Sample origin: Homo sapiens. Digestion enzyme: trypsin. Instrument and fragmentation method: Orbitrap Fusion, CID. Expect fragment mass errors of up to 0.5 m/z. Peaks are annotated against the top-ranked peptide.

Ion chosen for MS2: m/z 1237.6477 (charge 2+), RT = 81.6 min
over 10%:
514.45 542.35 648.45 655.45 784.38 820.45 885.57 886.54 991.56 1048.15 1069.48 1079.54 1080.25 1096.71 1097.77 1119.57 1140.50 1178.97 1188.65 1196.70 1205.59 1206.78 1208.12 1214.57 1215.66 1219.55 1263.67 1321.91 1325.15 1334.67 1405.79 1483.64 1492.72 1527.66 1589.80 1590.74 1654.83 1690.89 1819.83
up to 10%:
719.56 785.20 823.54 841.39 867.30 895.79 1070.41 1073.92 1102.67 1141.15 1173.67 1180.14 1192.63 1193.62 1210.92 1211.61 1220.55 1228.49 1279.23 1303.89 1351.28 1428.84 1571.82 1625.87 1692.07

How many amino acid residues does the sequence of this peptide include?
Length: 22 residues.

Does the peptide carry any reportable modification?
Yes. To be listed: a TMT 6/10/11-plex tag on the N-terminus and a TMT 6/10/11-plex tag on K22.

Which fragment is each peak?
648.45 y4+, 719.56 y5+, 820.45 y6+, 991.56 y8+, 1119.57 y9+, 1263.67 y11+, 1334.67 y12+, 1405.79 y13+, 1492.72 y14+, 1589.80 y15+, 1690.89 y16+, 1819.83 y17+, 1079.54 y21++, 542.35 b4+, 655.45 b5+, 784.38 b6+, 885.57 b7+, 1069.48 b9+, 1140.50 b10+, 1211.61 b11+, 1483.64 b14+, 1654.83 b16+, 1188.65 y10-H2O+, 1571.82 y15-H2O+, 1193.62 b11-H2O+, 1228.49 precursor-H2O++, 785.20 b6+ isotope, 886.54 b7+ isotope, 1070.41 b9+ isotope, 1590.74 y15+ isotope, 1692.07 y16+ isotope

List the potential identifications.
[TMT6plex]-SPGALETPSAAGSQGNTASQGK[TMT6plex]
Reliability: firm, 99%

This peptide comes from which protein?
PALM2-AKAP2 fusion protein (PALM2AKAP2, Q9Y2D5), residues 624 to 645.